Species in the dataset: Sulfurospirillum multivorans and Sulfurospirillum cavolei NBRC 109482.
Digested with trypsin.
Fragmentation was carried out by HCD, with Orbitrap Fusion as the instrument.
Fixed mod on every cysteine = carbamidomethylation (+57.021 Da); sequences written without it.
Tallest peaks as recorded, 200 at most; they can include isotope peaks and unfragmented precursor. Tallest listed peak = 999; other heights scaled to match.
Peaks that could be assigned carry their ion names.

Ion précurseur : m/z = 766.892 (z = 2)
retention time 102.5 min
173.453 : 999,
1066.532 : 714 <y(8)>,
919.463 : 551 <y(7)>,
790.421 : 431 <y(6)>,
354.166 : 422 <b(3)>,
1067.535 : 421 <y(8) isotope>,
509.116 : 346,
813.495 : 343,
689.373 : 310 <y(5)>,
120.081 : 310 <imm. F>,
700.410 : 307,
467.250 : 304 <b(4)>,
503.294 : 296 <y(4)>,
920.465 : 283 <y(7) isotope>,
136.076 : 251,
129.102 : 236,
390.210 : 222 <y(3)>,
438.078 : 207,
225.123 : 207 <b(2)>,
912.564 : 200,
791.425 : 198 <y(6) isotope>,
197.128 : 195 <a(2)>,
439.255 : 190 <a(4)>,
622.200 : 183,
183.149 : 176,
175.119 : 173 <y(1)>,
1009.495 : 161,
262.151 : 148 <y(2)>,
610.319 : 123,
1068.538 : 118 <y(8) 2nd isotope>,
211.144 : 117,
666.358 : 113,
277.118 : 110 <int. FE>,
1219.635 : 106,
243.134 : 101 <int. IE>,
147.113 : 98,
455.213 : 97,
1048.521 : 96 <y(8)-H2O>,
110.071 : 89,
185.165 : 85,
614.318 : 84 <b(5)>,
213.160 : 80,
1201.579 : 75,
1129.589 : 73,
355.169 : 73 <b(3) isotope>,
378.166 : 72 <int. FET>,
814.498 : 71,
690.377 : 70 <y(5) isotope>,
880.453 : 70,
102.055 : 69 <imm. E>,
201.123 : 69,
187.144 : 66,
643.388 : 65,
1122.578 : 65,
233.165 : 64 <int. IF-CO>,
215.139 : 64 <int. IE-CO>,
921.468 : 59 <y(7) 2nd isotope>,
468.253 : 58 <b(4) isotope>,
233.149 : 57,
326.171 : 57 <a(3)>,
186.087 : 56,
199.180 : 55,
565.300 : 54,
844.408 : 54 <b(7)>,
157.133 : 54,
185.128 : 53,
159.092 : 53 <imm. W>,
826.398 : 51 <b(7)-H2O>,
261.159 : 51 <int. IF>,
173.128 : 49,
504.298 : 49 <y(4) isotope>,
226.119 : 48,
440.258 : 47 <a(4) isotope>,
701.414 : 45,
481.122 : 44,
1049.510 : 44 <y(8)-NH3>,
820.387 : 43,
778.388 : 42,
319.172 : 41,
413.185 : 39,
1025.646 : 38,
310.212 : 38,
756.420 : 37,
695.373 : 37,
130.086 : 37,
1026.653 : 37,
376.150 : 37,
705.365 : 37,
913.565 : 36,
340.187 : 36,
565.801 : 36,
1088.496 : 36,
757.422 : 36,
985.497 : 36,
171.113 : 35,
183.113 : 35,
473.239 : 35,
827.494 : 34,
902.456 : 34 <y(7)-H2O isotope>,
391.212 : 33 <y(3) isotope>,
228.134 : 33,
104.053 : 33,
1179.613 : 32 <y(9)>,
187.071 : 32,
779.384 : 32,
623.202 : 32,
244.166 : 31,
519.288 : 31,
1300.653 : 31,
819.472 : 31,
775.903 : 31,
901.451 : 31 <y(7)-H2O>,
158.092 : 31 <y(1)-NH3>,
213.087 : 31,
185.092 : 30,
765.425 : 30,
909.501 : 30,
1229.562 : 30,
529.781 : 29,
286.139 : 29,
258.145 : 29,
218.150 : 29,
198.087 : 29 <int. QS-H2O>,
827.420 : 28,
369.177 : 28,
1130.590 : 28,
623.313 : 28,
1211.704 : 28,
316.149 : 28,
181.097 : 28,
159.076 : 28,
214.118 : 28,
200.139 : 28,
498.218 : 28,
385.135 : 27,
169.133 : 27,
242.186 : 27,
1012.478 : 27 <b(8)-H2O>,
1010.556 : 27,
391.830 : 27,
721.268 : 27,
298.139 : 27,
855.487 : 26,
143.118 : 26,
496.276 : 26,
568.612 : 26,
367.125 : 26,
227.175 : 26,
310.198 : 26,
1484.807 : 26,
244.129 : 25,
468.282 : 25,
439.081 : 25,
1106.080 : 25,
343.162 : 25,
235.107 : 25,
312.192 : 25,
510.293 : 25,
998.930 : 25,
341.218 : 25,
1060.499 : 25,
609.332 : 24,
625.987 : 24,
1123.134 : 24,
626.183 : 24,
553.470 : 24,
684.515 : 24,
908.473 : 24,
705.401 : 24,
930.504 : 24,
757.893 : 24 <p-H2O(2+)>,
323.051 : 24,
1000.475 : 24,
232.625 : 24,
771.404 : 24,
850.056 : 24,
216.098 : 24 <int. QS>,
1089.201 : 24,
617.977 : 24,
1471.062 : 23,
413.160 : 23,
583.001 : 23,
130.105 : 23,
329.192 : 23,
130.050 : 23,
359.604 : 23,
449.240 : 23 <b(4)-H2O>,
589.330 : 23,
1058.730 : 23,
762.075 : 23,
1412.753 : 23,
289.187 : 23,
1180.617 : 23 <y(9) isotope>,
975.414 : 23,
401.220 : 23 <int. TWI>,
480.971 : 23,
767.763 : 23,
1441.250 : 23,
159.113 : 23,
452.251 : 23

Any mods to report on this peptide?
Yes, the peptide carries cyclisation to pyroglutamate on the N-terminus.

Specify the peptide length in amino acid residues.
12 residues in total.

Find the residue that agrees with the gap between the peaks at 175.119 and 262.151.
Peak-to-peak difference 87.032; matches serine (S), residue mass 87.032.

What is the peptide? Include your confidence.
[Gln->pyro-Glu]-QIEIFETWIQSR (0.99)

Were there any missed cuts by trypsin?
No missed sites.

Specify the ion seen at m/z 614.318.
m/z 614.318 is b(5): the first 5 residues (QIEIF), charge 1+.

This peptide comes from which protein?
Argininosuccinate lyase (argH, A0AA86DZ44, Sulfurospirillum multivorans), residues 449 to 460.